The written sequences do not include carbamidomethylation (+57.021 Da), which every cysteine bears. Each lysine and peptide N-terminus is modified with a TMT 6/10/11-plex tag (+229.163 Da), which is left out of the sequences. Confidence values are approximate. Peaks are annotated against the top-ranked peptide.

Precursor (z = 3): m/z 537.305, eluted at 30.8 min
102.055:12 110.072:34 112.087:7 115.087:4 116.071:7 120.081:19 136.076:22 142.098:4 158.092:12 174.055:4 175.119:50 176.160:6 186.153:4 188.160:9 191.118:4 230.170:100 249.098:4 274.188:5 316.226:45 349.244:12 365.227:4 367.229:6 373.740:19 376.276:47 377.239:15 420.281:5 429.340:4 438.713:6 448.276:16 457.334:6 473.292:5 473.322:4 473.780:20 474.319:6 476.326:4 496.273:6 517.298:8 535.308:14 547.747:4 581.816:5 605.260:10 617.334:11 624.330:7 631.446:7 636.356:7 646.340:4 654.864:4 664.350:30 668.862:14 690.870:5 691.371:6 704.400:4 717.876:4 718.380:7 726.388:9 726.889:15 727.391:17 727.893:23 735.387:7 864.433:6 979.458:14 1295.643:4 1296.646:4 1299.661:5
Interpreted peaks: {"175.119": "y1", "274.188": "y2", "631.446": "y3", "316.226": "y3^2", "373.740": "y4^2", "473.780": "y6^2", "581.816": "y8^2", "617.334": "y9^2", "377.239": "b1", "448.276": "b2", "535.308": "b3", "664.350": "b4", "735.387": "b5", "864.433": "b6", "979.458": "b7", "668.862": "b8^2", "158.092": "y1-NH3", "365.227": "y4-NH3^2", "517.298": "b3-H2O", "646.340": "b4-H2O", "349.244": "a1", "420.281": "a2", "636.356": "a4", "429.340": "int(KV-CO)", "457.334": "int(KV)", "473.292": "int(DK)", "102.055": "Imm-E", "112.087": "Imm-R-NH3", "120.081": "Imm-F", "230.170": "tag ion"}
Top candidate: FASEAEDKVR (prob. 99%)
Formula: C65[13C]8H118N16[15N]2O22
Backbone bonds with an ion: 9 of 9
Species: Mus musculus
Precursor neutral mass: 1608.893 Da
Order taken from the database: none

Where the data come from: The specimen is from Mus musculus. Protein digestion was performed with trypsin. Which instrument and fragmentation? Q Exactive and HCD.